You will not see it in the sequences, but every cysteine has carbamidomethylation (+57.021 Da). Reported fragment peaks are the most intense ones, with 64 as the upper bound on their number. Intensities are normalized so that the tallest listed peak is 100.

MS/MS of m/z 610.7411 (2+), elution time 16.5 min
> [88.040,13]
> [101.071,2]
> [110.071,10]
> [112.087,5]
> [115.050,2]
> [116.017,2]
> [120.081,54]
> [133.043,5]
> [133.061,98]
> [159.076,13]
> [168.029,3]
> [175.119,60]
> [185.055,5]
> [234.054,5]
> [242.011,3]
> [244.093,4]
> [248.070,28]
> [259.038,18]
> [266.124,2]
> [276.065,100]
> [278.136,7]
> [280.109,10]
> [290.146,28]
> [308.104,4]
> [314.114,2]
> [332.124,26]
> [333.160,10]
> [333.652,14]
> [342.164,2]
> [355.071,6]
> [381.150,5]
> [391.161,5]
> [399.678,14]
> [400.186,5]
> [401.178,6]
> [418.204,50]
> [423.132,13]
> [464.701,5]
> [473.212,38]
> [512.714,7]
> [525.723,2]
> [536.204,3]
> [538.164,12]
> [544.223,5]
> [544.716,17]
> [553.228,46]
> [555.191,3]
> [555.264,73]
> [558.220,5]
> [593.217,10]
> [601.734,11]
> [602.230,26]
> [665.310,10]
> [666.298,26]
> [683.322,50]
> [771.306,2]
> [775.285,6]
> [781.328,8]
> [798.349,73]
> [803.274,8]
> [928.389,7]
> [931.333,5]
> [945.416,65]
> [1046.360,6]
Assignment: DCFDQHQDR
Conf.: confident
Not ruled out: n/a
Mods: only the fixed ones; Elemental formula: C48H69N17O19S; Theoretical neutral mass: 1219.4676 Da; Precursor error: +0.0 ppm; Backbone bonds with an ion: 8 of 8; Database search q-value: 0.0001; Source protein: Arginine deiminase (GL50803_00112103, E2RU36); Location: 270-278; Species: Giardia intestinalis; Precursor neutral mass: 1219.468 Da
Fragment annotation: 88.040 (a1); 101.071 (immonium Q); 110.071 (immonium H); 112.087 (immonium R-17); 120.081 (immonium F); 133.043 (immonium C(cam)); 175.119 (y1); 244.093 (int. DQ); 248.070 (a2); 266.124 (int. QH); 276.065 (b2); 278.136 (y4^2); 280.109 (int. CF-28); 290.146 (y2); 308.104 (int. CF); 333.160 (y5-18^2); 333.652 (y5-17^2); 342.164 (y5^2); 381.150 (int. DQH); 391.161 (y6-17^2); 399.678 (y6^2); 401.178 (y3-17); 418.204 (y3); 423.132 (b3); 464.701 (y7-17^2); 473.212 (y7^2); 538.164 (b4); 544.223 (y8-18^2); 544.716 (y8-17^2); 553.228 (y8^2); 555.264 (y4); 601.734 (parent-18^2); 602.230 (parent-17^2); 665.310 (y5-18); 666.298 (y5-17); 683.322 (y5); 775.285 (a6); 781.328 (y6-17); 798.349 (y6); 803.274 (b6); 928.389 (y7-17); 931.333 (b7); 945.416 (y7); 1046.360 (b8)

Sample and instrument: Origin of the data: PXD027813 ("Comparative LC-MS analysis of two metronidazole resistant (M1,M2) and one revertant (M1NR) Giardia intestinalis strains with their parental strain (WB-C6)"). The biological source of the sample is Giardia lamblia ATCC 50803. Sample conditions: material: trophozoite cells; medium: TYI-S-33; strain: WB-C6; genotype: parental, metronidazole sensitive. The proteins underwent trypsin digestion. Peptides were fragmented with HCD and the spectra were recorded on Q Exactive Plus.